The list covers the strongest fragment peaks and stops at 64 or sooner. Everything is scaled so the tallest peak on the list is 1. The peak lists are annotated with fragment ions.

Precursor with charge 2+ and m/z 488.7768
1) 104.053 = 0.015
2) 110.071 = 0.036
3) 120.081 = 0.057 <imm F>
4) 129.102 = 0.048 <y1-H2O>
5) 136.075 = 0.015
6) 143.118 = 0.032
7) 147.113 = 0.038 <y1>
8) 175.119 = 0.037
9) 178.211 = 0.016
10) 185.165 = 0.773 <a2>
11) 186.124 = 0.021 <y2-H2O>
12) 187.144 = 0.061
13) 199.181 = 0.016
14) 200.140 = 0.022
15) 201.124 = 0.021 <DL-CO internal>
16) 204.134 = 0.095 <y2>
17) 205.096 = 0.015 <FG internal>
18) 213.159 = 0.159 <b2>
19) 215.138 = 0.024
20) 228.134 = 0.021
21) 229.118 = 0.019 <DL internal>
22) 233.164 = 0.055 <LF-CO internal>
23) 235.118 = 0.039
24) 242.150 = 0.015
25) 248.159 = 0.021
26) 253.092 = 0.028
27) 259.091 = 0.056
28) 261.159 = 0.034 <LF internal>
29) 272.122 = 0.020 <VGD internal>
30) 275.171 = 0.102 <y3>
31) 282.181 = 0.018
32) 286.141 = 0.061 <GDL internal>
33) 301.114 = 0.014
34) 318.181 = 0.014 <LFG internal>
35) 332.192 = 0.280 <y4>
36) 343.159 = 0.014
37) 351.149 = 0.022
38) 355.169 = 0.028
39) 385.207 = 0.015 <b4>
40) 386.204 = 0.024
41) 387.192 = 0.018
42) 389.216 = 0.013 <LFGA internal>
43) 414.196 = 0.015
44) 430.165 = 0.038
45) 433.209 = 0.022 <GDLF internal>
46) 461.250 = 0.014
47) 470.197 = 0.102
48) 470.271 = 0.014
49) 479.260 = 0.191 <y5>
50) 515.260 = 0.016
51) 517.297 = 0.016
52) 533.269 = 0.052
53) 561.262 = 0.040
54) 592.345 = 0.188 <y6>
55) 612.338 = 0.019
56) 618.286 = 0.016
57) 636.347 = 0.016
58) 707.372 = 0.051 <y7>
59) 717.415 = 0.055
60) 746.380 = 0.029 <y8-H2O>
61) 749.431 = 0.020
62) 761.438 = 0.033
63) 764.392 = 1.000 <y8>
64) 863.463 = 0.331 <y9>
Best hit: IVGDLFGAGK
Match confidence: 0.99
Other contenders: nothing close
Modified residues: none; Formula: C45H73N11O13; Calculated mass: 975.5389 Da; Error: +0.1 ppm; Intensity explained: 78%; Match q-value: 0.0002; Measured neutral mass: 975.539 Da; Order taken from the database: none

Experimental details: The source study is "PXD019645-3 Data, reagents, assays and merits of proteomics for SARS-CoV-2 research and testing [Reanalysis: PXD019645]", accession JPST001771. Cell lysates digested, peptides fractionated into many fractions (possibly stable isotope labelled), analysed by LC-MS/MS on an Orbitrap Fusion Lumos; reanalysed with MaxQuant. Digestion of the proteins employed trypsin. Spectra were acquired on Orbitrap Fusion Lumos.